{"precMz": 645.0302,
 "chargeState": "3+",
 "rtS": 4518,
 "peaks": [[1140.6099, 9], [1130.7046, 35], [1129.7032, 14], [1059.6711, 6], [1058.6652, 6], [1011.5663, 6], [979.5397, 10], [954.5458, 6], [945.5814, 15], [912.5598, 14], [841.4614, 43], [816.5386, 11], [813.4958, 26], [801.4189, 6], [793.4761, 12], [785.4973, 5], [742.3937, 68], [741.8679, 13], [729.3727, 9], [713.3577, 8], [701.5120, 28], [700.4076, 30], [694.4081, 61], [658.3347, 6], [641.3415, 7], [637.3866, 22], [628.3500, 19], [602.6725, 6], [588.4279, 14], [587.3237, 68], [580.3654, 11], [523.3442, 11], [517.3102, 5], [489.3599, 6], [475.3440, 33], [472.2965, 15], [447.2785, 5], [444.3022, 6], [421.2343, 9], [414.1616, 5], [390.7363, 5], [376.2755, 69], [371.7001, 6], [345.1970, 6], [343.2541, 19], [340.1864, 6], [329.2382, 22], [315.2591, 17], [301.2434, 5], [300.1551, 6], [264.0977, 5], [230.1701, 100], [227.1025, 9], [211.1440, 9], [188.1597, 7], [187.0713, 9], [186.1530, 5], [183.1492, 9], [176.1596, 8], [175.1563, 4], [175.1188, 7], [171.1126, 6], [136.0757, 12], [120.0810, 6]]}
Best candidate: [TMT6plex]-VPSDNVLGEVGGGFK[TMT6plex]
Reliability: 99%
Calculated monoisotopic mass: 1932.0722 Da
Precursor mass error: -1.8 ppm
Share of listed intensity explained: 47%
Bond coverage: 12 of 14
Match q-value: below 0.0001
Taxon: Equus caballus
Precursor neutral mass: 1932.069 Da
Peak identities: 230.1701 = tag ion | 376.2755 = y1 | 742.3937 = b5 | 694.4081 = y5 | 841.4614 = b6 | 637.3866 = y4 | 329.2382 = b1 | 628.3500 = b4 | 793.4761 = y6 | 580.3654 = y3 | 523.3442 = y2 | 979.5397 = y8 | 1140.6099 = b9 | 120.0810 = immonium F | 1011.5663 = b8 | 300.1551 = internal LGE | 954.5458 = b7 | 301.2434 = a1 | 414.1616 = internal PSDN
Probable co-eluting peptide: [TMT6plex]-LEDLIVK[TMT6plex], charge 2, m/z 644.42; its peaks: 472.2965 = b2 | 475.3440 = y2 | 587.3237 = b3 | 588.4279 = y3 | 700.4076 = b4 | 701.5120 = y4 | 813.4958 = b5 | 816.5386 = y5 | 912.5598 = b6 | 945.5814 = y6

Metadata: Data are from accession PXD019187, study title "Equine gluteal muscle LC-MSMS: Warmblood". Sample organism: Equus caballus. Sample conditions: strain: Warmblood; material: gluteus medius muscle; mixed groups: myofibrillar myopathy and control horses in one TMT10 set; extract: RIPA buffer protein extract, tryptic peptides. Digestion: trypsin. Analysis was carried out on Q Exactive HF.